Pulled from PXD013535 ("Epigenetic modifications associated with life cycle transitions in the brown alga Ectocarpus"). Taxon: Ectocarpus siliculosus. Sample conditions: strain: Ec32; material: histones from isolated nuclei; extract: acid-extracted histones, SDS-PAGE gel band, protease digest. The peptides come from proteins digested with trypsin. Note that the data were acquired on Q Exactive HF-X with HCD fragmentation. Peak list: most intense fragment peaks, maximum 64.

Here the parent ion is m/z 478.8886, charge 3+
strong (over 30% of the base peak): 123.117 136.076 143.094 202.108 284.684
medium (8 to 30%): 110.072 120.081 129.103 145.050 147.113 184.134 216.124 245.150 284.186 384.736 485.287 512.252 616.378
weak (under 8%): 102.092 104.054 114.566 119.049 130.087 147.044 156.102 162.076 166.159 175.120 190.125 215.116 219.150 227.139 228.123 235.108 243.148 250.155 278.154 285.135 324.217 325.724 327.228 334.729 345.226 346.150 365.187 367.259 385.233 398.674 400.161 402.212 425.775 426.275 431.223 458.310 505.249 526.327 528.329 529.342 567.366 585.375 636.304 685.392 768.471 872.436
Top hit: YDFHNFVFSMK
ID confidence: confident
Close rivals: none found
PTMs: none | Formula: C69H91N15O17S | Monoisotopic mass: 1433.6438 Da | Intensity explained: 21%
Ion assignments:
* 147.11 = y1
* 278.15 = y2
* 365.19 = y3
* 512.25 = y4
* 872.44 = y7
* 505.25 = y8^2
* 636.30 = y10^2
* 129.10 = y1-H2O
* 130.09 = y1-NH3
* 104.05 = immonium M
* 110.07 = immonium H
* 120.08 = immonium F
* 136.08 = immonium Y